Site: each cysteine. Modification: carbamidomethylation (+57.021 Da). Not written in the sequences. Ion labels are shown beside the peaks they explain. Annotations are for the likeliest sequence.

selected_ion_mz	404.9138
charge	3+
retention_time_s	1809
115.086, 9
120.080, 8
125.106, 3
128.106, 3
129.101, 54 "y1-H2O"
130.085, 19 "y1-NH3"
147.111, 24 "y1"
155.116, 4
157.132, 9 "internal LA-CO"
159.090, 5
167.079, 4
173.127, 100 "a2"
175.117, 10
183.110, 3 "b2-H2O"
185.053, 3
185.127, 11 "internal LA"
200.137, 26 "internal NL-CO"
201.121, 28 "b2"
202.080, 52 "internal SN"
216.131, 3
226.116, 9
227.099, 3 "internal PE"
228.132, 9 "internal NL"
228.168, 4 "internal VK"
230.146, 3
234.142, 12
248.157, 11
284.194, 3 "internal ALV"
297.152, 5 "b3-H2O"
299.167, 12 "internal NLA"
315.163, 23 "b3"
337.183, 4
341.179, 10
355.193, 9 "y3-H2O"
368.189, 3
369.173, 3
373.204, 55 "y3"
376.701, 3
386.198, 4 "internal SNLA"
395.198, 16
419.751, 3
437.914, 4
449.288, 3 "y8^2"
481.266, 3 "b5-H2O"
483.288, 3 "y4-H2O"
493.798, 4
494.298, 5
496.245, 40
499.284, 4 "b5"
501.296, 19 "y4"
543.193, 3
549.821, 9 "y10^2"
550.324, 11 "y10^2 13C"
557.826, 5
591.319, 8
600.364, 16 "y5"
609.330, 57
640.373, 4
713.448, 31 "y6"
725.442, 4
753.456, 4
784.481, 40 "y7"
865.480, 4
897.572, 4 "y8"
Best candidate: LSNLALVKPEK at M+1 (probable, 90%)
Chemical formula: C55H98N14O16
Calculated monoisotopic mass: 1210.7285 Da
Intensity explained: 69%
Cleavages seen: 9 of 10
Taxon: Homo sapiens
Stretches of unproven order: P9-E10

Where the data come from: Sample from Homo sapiens. The enzyme used for digestion was trypsin. Peptide fragmentation: HCD.